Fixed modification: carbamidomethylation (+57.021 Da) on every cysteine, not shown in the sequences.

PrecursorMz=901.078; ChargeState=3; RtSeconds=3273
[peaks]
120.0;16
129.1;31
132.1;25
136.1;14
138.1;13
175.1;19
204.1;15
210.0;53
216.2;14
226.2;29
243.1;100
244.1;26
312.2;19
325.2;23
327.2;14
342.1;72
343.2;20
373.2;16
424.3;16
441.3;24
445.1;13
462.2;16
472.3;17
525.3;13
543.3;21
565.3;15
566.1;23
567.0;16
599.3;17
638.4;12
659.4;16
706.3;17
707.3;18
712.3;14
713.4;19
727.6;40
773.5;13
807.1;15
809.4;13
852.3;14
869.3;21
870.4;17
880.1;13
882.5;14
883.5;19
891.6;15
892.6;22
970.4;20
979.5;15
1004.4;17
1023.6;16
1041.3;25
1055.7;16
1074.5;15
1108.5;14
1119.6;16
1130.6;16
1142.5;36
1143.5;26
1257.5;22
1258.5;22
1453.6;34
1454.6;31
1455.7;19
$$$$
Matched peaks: 175.1 y_1 +R; 312.2 y_2 +H; 543.3 y_4 +CA; 706.3 y_5 +Y; 869.3 y_6 +Y; 970.4 y_7 +T; 1041.3 y_8 +A; 1142.5 y_9 +T; 1257.5 y_10 +D; 1453.6 y_12 +PV; 727.6 y_12^2; 1023.6 y_17^2; 1130.6 y_19^2 +LT; 243.1 b_2 +NQ; 342.1 b_3 +V; 441.3 b_4 +V; 325.2 b_3-NH3; 638.4 b_6-NH3; 713.4 b_13-H2O^2; 136.1 immonium Y; 1143.5 y_9 M+1; 1258.5 y_10 M+1; 1454.6 y_12 M+1
First choice: NQVVLTMTNMDPVDTATYYCAHR selected as M+1 - 75%; NQVVLTMTN[Deamidated]MDPVDTATYYCAHR - 10%
Neutral mass: 2700.212 Da (M+1 peak)

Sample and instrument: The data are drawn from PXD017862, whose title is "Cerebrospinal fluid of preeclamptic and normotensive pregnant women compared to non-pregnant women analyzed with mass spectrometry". The sample was sourced from Homo sapiens. Sample details: material: cerebrospinal fluid. Enzyme used for proteolysis: trypsin. Mass spectrometer: Orbitrap Fusion Lumos. Fragmentation method: HCD. Fragment masses are of low resolution, good to about 0.5 m/z.